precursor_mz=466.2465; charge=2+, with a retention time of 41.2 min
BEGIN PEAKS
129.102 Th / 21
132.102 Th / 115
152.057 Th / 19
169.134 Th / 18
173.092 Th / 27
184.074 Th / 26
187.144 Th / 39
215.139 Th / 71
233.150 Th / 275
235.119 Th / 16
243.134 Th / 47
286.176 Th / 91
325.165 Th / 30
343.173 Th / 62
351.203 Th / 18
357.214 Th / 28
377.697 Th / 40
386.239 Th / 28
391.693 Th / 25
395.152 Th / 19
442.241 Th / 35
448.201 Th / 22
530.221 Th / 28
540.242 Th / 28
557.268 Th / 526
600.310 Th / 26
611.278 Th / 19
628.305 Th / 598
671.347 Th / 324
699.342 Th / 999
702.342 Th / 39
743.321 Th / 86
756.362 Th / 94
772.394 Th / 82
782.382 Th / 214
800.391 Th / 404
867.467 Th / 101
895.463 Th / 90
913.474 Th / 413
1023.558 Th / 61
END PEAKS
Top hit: RADVDAATL - 99%
Modified residues: none | Molecular formula: C38H66N12O15 | Explained intensity: 76% | Bonds covered: 6 of 8 | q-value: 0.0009 | Protein: Desmin (DES, P17661) | Residues: 212-220 | Protein's organism: Homo sapiens | Neutral mass: 930.478 Da | Order taken from the database: R1-D3
What each peak is: 699.342 (b7) | 628.305 (b6) | 557.268 (b5) | 800.391 (b8) | 671.347 (a7) | 233.150 (y2) | 782.382 (b8-H2O) | 132.102 (y1) | 286.176 (y3-H2O) | 772.394 (a8) | 215.139 (y2-H2O) | 343.173 (b3) | 442.241 (b4) | 325.165 (b3-H2O) | 357.214 (y4-H2O) | 540.242 (b5-NH3) | 173.092 (int AT) | 600.310 (a6) | 391.693 (b8-H2O++) | 611.278 (b6-NH3)

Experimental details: Taxonomy: Homo sapiens. Conditions of this sample: material: primary tumor tissue (rectum); clinical group: rectum adenocarcinoma; extract: HLA class I peptides (W6/32 immunoprecipitation). No enzymatic digestion preceded the measurement of these peptides. Measured on Orbitrap Ascend.